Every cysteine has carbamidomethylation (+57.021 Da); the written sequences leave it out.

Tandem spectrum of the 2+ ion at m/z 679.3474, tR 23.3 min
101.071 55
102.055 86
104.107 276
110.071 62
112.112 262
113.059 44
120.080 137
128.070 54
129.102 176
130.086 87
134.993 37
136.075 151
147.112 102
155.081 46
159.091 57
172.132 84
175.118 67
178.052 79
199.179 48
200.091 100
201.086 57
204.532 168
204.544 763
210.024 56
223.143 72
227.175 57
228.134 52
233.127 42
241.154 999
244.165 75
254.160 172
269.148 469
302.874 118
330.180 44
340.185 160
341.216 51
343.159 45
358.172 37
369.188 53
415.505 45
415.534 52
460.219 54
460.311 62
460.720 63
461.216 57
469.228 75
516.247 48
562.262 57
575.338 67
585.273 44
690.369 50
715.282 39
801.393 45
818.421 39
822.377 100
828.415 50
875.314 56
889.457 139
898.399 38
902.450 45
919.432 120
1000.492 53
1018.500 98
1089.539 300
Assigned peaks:
101.071 immonium Q
102.055 immonium E
128.070 a1
129.102 y1-H2O
130.086 y1-NH3
147.112 y1
241.154 a2
269.148 b2
340.185 b3
460.311 y4
469.228 b4
575.338 y5
690.369 y6
801.393 y7-NH3
818.421 y7
889.457 y8
1000.492 y9-H2O
1018.500 y9
1089.539 y10
Putative peptide: (+26)-ELAEAQDDSILK (90%)
Error: +2.2 ppm; Cleavages seen: 8 of 11; From protein: ATP synthase F(0) complex subunit e, mitochondrial (Atp5me, Q06185); Organism: Mus musculus; Stretches of unproven order: E1-L2, S9-L11

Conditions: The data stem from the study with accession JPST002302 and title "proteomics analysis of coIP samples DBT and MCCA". The biological source of the sample is Mus musculus. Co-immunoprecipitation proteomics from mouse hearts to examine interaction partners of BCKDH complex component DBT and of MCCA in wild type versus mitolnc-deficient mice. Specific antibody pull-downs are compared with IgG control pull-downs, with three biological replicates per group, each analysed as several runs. Recorded for this sample: treatment: anti-DBT antibody pull-down. Digest: trypsin. The instrument in this experiment was Q Exactive; ions were fragmented by HCD.